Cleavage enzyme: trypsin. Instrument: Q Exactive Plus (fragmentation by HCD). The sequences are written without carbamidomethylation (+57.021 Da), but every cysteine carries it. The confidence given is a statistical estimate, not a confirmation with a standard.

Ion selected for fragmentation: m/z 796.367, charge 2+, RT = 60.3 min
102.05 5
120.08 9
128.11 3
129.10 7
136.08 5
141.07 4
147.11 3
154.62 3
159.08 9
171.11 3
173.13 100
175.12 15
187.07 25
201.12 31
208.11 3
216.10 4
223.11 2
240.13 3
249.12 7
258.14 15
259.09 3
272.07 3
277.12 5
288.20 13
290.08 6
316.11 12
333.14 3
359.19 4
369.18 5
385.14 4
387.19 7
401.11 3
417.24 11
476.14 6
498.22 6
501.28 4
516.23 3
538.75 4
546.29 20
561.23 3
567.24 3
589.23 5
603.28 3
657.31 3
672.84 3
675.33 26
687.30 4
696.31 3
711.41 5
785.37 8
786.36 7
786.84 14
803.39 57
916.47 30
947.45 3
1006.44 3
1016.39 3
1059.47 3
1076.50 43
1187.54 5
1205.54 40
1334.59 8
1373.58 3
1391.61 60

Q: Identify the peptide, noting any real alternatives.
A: SIGEECIQEEELR
ID confidence: 0.99

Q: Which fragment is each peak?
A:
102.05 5 immonium E
120.08 9 none
128.11 3 none
129.10 7 none
136.08 5 none
141.07 4 none
147.11 3 none
154.62 3 none
159.08 9 internal GE-CO
171.11 3 internal IG
173.13 100 a2
175.12 15 y1
187.07 25 internal GE
201.12 31 b2
208.11 3 none
216.10 4 none
223.11 2 none
240.13 3 b3-H2O
249.12 7 none
258.14 15 b3
259.09 3 internal EE
272.07 3 internal EC-H2O
277.12 5 none
288.20 13 y2
290.08 6 internal EC
316.11 12 internal GEE
333.14 3 none
359.19 4 a4
369.18 5 b4-H2O
385.14 4 none
387.19 7 b4
401.11 3 none
417.24 11 y3
476.14 6 internal GEEC
498.22 6 b5-H2O
501.28 4 none
516.23 3 b5
538.75 4 y8++
546.29 20 y4
561.23 3 none
567.24 3 none
589.23 5 none
603.28 3 y9++
657.31 3 y5-H2O
672.84 3 none
675.33 26 y5
687.30 4 y11-H2O++
696.31 3 y11++
711.41 5 none
785.37 8 y6-H2O
786.36 7 y6-NH3
786.84 14 none
803.39 57 y6
916.47 30 y7
947.45 3 none
1006.44 3 none
1016.39 3 none
1059.47 3 y8-NH3
1076.50 43 y8
1187.54 5 y9-H2O
1205.54 40 y9
1334.59 8 y10
1373.58 3 none
1391.61 60 y11